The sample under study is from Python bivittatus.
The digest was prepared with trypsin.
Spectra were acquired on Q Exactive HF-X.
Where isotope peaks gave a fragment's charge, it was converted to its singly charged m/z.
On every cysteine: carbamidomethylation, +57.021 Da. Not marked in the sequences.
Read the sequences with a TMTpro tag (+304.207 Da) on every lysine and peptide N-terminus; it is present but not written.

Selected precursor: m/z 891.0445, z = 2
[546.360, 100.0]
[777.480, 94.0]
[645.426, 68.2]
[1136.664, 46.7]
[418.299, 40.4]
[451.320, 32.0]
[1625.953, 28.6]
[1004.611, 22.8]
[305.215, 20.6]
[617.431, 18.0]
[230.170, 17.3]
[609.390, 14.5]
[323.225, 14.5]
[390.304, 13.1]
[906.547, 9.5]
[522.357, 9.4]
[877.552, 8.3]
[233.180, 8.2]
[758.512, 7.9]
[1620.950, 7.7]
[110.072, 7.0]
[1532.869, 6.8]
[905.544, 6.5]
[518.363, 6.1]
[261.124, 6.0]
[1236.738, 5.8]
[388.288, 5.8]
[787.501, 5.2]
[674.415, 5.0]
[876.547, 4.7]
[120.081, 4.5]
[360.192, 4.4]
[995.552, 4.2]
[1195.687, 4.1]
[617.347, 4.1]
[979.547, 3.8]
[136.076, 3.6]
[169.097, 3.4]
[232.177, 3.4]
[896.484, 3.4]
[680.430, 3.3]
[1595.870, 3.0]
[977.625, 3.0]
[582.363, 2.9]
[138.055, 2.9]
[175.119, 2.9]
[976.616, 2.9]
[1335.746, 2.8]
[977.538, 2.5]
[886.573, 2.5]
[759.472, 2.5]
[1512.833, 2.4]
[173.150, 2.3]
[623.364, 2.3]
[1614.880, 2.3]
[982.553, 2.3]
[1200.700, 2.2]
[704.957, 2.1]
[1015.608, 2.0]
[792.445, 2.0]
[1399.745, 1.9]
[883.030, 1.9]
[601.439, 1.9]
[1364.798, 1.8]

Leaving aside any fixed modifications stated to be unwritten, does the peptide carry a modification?
None.

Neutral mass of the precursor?
1780.074 Da; that is (m/z − 1.00728) times 2.

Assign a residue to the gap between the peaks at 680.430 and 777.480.
It works out to 97.050, which fits proline (P) (residue mass 97.053).

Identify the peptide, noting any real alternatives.
LQVPYVPASAK
Conf.: 0.99
Also possible: none

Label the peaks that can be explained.
136.076: imm(Y)
169.097: internal PA
261.124: internal PY
305.215: tag ion
360.192: internal VPY
390.304: a1
418.299: b1
451.320: y1
518.363: a2
522.357: y2
546.360: b2
609.390: y3
617.431: a3
645.426: b3
680.430: y4
759.472: y5-H2O
777.480: y5
876.547: y6
877.552: a5
905.544: b5
976.616: a6
977.625: a6 isotope
1004.611: b6
1136.664: y8